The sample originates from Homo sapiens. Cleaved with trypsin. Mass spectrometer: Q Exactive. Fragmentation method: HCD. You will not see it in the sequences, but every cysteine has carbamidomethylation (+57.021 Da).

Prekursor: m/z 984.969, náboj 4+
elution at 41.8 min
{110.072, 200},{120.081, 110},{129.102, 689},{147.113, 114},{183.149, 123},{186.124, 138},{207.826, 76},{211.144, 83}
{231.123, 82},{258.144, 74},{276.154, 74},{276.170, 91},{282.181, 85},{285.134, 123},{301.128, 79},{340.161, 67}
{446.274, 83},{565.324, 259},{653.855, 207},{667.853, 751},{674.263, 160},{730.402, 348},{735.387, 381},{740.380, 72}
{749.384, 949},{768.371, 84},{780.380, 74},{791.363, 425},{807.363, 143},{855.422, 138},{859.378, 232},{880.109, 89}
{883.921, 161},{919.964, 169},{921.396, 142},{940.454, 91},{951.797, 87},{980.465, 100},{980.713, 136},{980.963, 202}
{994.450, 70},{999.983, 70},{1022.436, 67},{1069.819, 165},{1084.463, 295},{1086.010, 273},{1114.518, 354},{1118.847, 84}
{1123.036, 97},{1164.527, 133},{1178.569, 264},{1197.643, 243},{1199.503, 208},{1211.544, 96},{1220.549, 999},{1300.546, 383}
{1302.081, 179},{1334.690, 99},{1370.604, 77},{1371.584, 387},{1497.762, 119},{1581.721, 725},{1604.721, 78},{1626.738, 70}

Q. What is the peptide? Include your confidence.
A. LGFKHFPEAGIHYPDSTTGDGKPLATDYNGNCSLEK (99%)

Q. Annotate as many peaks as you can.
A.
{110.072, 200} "imm(H)",{120.081, 110} "imm(F)",{129.102, 689} "y1-H2O",{147.113, 114} "y1",{183.149, 123} "int. PL-CO",{186.124, 138} "int. GK",{207.826, 76} "n/a",{211.144, 83} "int. PL"
{231.123, 82} "n/a",{258.144, 74} "y2-H2O",{276.154, 74} "y2",{276.170, 91} "int. FK",{282.181, 85} "int. PLA",{285.134, 123} "int. HF",{301.128, 79} "int. HY",{340.161, 67} "n/a"
{446.274, 83} "b4",{565.324, 259} "b5-H2O",{653.855, 207} "n/a",{667.853, 751} "b12 2+",{674.263, 160} "n/a",{730.402, 348} "b6",{735.387, 381} "n/a",{740.380, 72} "b13-H2O 2+"
{749.384, 949} "b13 2+",{768.371, 84} "n/a",{780.380, 74} "n/a",{791.363, 425} "y14 2+",{807.363, 143} "y7",{855.422, 138} "b15 2+",{859.378, 232} "n/a",{880.109, 89} "n/a"
{883.921, 161} "y16 2+",{919.964, 169} "n/a",{921.396, 142} "n/a",{940.454, 91} "b17-H2O 2+",{951.797, 87} "b27 3+",{980.465, 100} "prec-H2O 4+",{980.713, 136} "prec-NH3 4+",{980.963, 202} "prec-NH3 4+ isotope"
{994.450, 70} "y28 3+",{999.983, 70} "b18 2+",{1022.436, 67} "n/a",{1069.819, 165} "y30 3+",{1084.463, 295} "y9",{1086.010, 273} "b20 2+",{1114.518, 354} "b21 2+",{1118.847, 84} "y31 3+"
{1123.036, 97} "n/a",{1164.527, 133} "y32 3+",{1178.569, 264} "b22 2+",{1197.643, 243} "b11",{1199.503, 208} "y10",{1211.544, 96} "y23-H2O 2+",{1220.549, 999} "y23 2+",{1300.546, 383} "y11"
{1302.081, 179} "y24 2+",{1334.690, 99} "b12",{1370.604, 77} "y25 2+",{1371.584, 387} "y12",{1497.762, 119} "b13",{1581.721, 725} "y14",{1604.721, 78} "n/a",{1626.738, 70} "n/a"